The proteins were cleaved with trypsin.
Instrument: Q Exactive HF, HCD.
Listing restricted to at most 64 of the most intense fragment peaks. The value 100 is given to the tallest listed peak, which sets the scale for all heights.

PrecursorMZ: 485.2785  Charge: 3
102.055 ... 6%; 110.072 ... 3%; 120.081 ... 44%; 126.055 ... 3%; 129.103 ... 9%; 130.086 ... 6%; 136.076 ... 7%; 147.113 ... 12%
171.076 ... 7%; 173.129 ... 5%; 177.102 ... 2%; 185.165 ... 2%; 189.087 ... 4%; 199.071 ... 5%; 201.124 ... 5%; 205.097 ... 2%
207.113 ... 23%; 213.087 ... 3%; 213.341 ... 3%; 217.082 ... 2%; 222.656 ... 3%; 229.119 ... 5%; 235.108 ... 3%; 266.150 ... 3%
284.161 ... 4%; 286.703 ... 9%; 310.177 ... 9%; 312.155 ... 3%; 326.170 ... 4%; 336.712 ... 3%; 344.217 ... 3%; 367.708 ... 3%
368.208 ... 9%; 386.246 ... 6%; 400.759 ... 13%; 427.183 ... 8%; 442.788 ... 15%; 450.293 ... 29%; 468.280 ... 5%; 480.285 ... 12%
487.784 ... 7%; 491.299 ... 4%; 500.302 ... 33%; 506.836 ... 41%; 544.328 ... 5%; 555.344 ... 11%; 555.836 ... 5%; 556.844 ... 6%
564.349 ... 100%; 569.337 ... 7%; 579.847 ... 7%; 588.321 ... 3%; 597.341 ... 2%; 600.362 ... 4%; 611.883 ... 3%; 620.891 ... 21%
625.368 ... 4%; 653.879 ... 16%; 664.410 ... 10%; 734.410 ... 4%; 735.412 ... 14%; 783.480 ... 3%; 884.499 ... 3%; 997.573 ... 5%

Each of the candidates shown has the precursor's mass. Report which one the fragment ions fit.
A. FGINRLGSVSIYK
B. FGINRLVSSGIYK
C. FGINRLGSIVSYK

B
The counts of b and y ions that match are 6 for A, 8 for B and 6 for C.

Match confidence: almost certain
What each peak is: imm F at 120.08, y1-18 at 129.10, y1-17 at 130.09, imm Y at 136.08, y1 at 147.11, a2 at 177.10, b2 at 205.10, y5^2 at 284.16, y2 at 310.18, y7-18^2 at 368.21, y4 at 480.29, b5 at 588.32, y11^2 at 625.37, y12^2 at 653.88, y7-18 at 735.41